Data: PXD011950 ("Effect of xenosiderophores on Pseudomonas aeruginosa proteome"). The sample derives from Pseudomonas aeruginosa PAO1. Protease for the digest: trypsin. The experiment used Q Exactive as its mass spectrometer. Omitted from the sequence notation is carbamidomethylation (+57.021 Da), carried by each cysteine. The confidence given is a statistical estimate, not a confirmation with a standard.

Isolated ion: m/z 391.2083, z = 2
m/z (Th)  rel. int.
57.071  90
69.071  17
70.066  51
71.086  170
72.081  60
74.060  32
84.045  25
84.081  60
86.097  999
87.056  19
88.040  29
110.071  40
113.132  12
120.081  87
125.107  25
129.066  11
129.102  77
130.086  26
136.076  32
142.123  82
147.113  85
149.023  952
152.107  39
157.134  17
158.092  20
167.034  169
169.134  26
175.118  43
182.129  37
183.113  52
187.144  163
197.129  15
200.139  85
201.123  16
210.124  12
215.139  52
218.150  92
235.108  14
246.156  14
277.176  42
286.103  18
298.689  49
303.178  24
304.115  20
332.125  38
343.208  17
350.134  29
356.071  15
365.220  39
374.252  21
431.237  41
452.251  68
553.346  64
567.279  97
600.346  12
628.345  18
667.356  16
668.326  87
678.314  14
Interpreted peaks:
74.060 → immonium T
84.081 → immonium K-NH3
86.097 → immonium L/I
88.040 → immonium D
120.081 → immonium F
129.102 → y(1)-H2O
130.086 → y(1)-NH3
147.113 → y(1)
187.144 → a(2)
197.129 → b(2)-H2O
200.139 → y(2)-H2O
201.123 → y(2)-NH3
215.139 → b(2)
218.150 → y(2)
286.103 → int(TDS-H2O)
304.115 → int(TDS)
332.125 → int(DSF-H2O)
350.134 → int(DSF)
365.220 → y(3)
452.251 → y(4)
567.279 → y(5)
668.326 → y(6)
Suggested sequence: LTDSFAK
Posterior probability: 0.99
Modifications: none
Theoretical neutral mass: 780.4018 Da
Error: +0.4 ppm
Matched intensity: 48%
Backbone bonds with an ion: 6 of 6
Source protein: Type VI secretion system contractile sheath large subunit (PA1658, Q9I367)
Order not fixed by the main ion series: none